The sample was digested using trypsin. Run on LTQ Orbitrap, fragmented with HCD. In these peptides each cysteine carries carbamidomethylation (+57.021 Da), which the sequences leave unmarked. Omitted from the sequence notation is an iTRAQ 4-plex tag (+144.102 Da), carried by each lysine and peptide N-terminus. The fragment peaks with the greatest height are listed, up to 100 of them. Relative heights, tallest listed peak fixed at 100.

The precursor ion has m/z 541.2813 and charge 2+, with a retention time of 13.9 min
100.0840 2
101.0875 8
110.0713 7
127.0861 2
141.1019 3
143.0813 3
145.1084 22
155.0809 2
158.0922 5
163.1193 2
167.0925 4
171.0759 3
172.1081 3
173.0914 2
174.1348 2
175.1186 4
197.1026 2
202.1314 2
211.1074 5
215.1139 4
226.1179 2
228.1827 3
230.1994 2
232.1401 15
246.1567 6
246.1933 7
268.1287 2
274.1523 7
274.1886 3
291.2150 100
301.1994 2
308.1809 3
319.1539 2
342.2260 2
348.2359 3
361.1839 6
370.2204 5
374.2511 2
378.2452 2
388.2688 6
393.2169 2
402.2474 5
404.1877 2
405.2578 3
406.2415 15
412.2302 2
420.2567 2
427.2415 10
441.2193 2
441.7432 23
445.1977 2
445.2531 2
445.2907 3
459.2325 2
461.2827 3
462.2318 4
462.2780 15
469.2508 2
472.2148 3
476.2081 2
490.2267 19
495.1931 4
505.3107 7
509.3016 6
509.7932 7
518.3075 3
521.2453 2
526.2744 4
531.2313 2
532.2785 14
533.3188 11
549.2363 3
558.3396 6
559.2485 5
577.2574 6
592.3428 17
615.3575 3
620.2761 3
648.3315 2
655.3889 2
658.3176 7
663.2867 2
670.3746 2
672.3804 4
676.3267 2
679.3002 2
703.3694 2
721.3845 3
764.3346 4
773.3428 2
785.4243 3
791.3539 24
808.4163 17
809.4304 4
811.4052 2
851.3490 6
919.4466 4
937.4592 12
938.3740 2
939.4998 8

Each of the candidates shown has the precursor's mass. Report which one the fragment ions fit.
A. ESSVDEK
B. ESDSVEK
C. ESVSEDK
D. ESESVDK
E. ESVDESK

Best fit: D

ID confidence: 99%
Assignments: 145.1084 -> intact tag | 246.1567 -> a1 | 274.1523 -> b1 | 274.1886 -> y1-NH3 | 291.2150 -> y1 | 361.1839 -> b2 | 406.2415 -> y2 | 462.2318 -> a3 | 472.2148 -> b3-H2O | 490.2267 -> b3 | 505.3107 -> y3 | 532.2785 -> precursor-H2O^2 | 559.2485 -> b4-H2O | 577.2574 -> b4 | 592.3428 -> y4 | 648.3315 -> a5 | 658.3176 -> b5-H2O | 676.3267 -> b5 | 703.3694 -> y5-H2O | 721.3845 -> y5 | 773.3428 -> b6-H2O | 791.3539 -> b6 | 808.4163 -> y6